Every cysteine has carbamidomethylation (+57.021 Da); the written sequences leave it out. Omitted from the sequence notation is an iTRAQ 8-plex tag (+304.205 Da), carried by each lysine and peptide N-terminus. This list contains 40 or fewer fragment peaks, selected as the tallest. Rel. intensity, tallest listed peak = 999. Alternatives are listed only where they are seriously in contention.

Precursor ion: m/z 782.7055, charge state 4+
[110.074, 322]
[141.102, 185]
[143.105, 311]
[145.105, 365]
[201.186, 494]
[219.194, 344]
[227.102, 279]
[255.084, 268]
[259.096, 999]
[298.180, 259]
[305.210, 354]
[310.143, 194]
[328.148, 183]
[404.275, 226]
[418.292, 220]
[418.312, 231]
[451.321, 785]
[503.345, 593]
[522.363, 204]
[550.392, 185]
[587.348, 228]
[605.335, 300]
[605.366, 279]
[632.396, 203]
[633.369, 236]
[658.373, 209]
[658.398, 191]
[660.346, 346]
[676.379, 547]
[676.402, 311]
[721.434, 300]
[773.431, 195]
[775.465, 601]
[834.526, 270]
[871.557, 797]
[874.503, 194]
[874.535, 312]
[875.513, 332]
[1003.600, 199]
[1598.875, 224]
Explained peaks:
* 451.321 = y1
* 775.465 = b6
* 874.535 = b7
* 676.402 = b5
* 605.366 = b4
* 834.526 = y5
* 298.180 = internal PSL
* 587.348 = b4-18
* 658.373 = b5-18
* 522.363 = y2
Match: AGATAVVPETLEPSLQLAAAVLAQAK - 0.90
Modified residues: only the fixed ones; Formula: C126[13C]14H239N35[15N]2O42; Explained intensity: 26%; Measured neutral mass: 3126.793 Da

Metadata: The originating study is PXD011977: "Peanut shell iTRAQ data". The sample analysed here came from Arachis hypogaea. Conditions of this sample: run type: fraction series; material: shell; extract: high-pH reversed-phase peptide fraction; itraq channels: mixed treatment conditions. Protease used: trypsin. The spectra were recorded on TripleTOF 5600.